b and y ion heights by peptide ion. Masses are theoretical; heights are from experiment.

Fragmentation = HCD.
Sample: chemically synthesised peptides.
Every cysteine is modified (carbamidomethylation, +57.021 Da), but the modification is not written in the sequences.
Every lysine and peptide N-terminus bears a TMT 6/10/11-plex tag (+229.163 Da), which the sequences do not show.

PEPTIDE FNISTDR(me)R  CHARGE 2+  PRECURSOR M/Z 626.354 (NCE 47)
175.119 999 y1
345.236 120 y2
377.239 480 b1
491.282 859 b2
539.298 80 b7++
604.366 270 b3
691.398 150 b4
792.445 70 b5
907.472 140 b6

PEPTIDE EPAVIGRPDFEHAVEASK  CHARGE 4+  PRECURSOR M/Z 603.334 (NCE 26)
526.614 500 b12+++
550.301 999 y8++
583.316 999 b14+++
626.330 500 b15+++
663.387 500 y4

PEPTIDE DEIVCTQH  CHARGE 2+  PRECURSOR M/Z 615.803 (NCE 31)
156.077 999 y1
284.135 43 y2
345.197 87 b1
385.183 65 y3
474.240 195 b2
545.214 43 y4
587.324 391 b3
644.282 22 y5
686.392 413 b4
846.423 195 b5
947.471 109 b6
1075.529 152 b7

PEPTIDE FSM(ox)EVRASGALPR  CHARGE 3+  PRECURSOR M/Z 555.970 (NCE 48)
175.119 999 y1
272.172 666 y2
377.239 543 b1
385.256 123 y3
414.246 88 y8++
456.293 123 y4
463.780 683 y9++
464.271 876 b2
513.314 368 y5
528.301 105 y10++
600.346 491 y6
611.306 70 b3
671.383 666 y7
740.349 70 b4

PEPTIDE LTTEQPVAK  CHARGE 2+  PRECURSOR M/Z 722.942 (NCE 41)
343.254 470 b1
376.276 589 y1
444.302 280 b2
447.313 529 y2
545.350 170 b3
546.381 100 y3
643.434 999 y4
674.392 509 b4
771.493 110 y5
802.451 579 b5
899.504 90 b6
900.535 70 y6
998.572 110 b7
1001.583 110 y7
1069.609 80 b8
1102.631 120 y8

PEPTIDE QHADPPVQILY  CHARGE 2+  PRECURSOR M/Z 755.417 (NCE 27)
295.165 30 y2
389.706 60 b5++
438.232 20 b6++
487.766 130 b7++
495.288 10 b2
536.308 20 y4
551.796 999 b8++
566.325 30 b3
608.338 609 b9++
664.880 110 b10++
681.352 490 b4
778.405 40 b5
829.482 110 y7
974.526 110 b7
1102.584 90 b8
1215.668 40 b9

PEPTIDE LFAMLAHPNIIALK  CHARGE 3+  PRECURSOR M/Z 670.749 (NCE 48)
343.254 380 b1
376.276 579 y1
489.360 330 y2
490.323 340 b2
507.294 30 b7++
560.397 509 y3
561.360 849 b3
612.842 40 b9++
673.481 220 y4
692.400 999 b4
786.565 60 y5
805.484 529 b5
876.521 310 b6
900.608 30 y6
997.661 30 y7

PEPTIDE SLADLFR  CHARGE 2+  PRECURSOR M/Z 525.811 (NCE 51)
175.119 809 y1
317.202 400 b1
322.187 110 y2
430.286 350 b2
435.271 390 y3
501.323 270 b3
550.298 30 y4
616.350 999 b4
621.336 30 y5
729.434 20 b5
734.420 20 y6

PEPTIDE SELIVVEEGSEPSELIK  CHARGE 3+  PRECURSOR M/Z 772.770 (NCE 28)
376.276 330 y1
458.289 549 y6++
489.360 260 y2
559.329 40 b3
602.444 150 y3
672.413 210 b4
731.486 70 y4
771.481 440 b5
818.518 70 y5
870.550 370 b6
915.571 999 y6
999.592 190 b7
1044.614 30 y7
1128.635 80 b8
1185.656 70 b9
1188.667 40 y9
1272.688 50 b10
1317.710 30 y10
1401.731 190 b11